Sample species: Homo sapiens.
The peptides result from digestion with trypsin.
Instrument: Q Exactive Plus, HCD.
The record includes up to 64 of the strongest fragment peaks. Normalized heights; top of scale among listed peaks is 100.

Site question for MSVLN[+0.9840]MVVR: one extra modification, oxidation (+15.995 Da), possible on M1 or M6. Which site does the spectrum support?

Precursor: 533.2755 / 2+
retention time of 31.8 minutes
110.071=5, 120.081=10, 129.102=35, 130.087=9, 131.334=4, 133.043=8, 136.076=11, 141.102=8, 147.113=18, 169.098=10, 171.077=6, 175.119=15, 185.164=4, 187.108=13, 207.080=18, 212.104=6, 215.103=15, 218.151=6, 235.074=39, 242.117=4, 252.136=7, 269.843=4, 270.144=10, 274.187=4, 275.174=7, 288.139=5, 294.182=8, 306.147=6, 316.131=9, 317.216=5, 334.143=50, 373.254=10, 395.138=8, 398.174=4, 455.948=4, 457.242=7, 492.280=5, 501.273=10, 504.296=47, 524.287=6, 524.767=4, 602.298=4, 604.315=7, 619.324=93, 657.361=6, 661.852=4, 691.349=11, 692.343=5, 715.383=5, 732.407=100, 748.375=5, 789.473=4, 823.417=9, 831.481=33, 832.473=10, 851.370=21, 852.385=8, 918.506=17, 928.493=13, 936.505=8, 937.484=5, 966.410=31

The location is M1: M[+15.9949]SVLN[+0.9840]MVVR. M1 fits b3 at 334.143, y5 at 619.324 and y6 at 732.407; the alternative, M6, fails to.

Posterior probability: 0.99
Explained peaks:
* 732.407 = y6
* 619.324 = y5
* 334.143 = b3
* 504.296 = y4
* 235.074 = b2
* 831.481 = y7
* 207.080 = a2
* 918.506 = y8
* 175.119 = y1
* 187.108 = int. SV
* 501.273 = precursor-CH4SO 2+
* 169.098 = int. SV-H2O
* 373.254 = y3
* 270.144 = b3-CH4SO
* 316.131 = b3-H2O
* 306.147 = a3
* 171.077 = b2-CH4SO
* 715.383 = y6-NH3
* 524.767 = precursor-NH3 2+
* 274.187 = y2
* 602.298 = y5-NH3